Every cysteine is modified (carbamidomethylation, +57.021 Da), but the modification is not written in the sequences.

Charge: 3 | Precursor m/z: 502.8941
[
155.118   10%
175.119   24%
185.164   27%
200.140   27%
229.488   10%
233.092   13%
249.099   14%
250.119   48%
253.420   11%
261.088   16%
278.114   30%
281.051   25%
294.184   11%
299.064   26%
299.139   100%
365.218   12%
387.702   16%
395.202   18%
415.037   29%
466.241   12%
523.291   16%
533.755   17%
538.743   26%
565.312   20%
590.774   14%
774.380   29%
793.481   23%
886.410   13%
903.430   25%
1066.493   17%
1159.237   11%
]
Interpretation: YYNYENHSAAFK
Assignment confidence: very high
Monoisotopic mass: 1505.6575 Da | Share of listed intensity explained: 39% | Bond coverage: 7 of 11
Assignments:
294.184 → y2
365.218 → y3
523.291 → y5
774.380 → y7
387.702 → y7²⁺
903.430 → y8
1066.493 → y9
533.755 → y9²⁺
590.774 → y10²⁺
886.410 → y8-NH3
299.139 → a2

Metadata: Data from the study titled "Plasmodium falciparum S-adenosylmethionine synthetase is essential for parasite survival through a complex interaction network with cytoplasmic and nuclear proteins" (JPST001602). Recorded for this sample: organism: Plasmodium falciparum; strain: NF54; extract: streptavidin pull-down of biotinylated proteins; method: nanoLC-MS/MS Orbitrap Exploris 480 DDA positive mode. Proteins were proteolysed with trypsin. MS2 fragmentation method: HCD.